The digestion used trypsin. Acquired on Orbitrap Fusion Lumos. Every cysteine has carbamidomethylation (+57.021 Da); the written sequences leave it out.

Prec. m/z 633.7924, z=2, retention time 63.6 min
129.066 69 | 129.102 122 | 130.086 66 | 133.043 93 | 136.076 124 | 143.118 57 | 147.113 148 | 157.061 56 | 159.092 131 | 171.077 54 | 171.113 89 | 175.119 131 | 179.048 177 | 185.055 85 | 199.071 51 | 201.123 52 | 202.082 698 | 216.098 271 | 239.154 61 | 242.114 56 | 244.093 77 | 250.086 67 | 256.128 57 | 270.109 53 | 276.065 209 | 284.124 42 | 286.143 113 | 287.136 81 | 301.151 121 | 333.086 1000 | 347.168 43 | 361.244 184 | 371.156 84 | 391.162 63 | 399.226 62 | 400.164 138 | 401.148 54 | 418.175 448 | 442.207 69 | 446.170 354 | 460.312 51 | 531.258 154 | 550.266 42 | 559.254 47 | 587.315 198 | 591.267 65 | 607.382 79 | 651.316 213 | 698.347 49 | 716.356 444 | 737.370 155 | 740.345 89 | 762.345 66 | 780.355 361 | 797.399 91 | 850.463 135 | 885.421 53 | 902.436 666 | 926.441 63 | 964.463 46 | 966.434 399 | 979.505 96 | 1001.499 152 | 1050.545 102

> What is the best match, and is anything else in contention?
SNVWETVM(+15.99)ER
Probability correct: 0.99
Other candidates: -

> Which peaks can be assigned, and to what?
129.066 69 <none> | 129.102 122 <none> | 130.086 66 <none> | 133.043 93 <none> | 136.076 124 <none> | 143.118 57 <none> | 147.113 148 <none> | 157.061 56 <none> | 159.092 131 <imm. W> | 171.077 54 <none> | 171.113 89 <none> | 175.119 131 <y1> | 179.048 177 <none> | 185.055 85 <b2-NH3> | 199.071 51 <none> | 201.123 52 <none> | 202.082 698 <b2> | 216.098 271 <none> | 239.154 61 <none> | 242.114 56 <none> | 244.093 77 <none> | 250.086 67 <none> | 256.128 57 <none> | 270.109 53 <none> | 276.065 209 <none> | 284.124 42 <b3-NH3> | 286.143 113 <none> | 287.136 81 <y2-NH3> | 301.151 121 <b3> | 333.086 1000 <none> | 347.168 43 <none> | 361.244 184 <none> | 371.156 84 <none> | 391.162 63 <none> | 399.226 62 <none> | 400.164 138 <none> | 401.148 54 <none> | 418.175 448 <none> | 442.207 69 <none> | 446.170 354 <none> | 460.312 51 <none> | 531.258 154 <none> | 550.266 42 <y4> | 559.254 47 <none> | 587.315 198 <y5-CH4SO> | 591.267 65 <none> | 607.382 79 <none> | 651.316 213 <y5> | 698.347 49 <none> | 716.356 444 <y6-CH4SO> | 737.370 155 <none> | 740.345 89 <none> | 762.345 66 <y6-H2O> | 780.355 361 <y6> | 797.399 91 <none> | 850.463 135 <none> | 885.421 53 <none> | 902.436 666 <y7-CH4SO> | 926.441 63 <none> | 964.463 46 <none> | 966.434 399 <y7> | 979.505 96 <none> | 1001.499 152 <y8-CH4SO> | 1050.545 102 <none>

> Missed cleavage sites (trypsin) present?
It has none.

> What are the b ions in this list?
b2 and b3.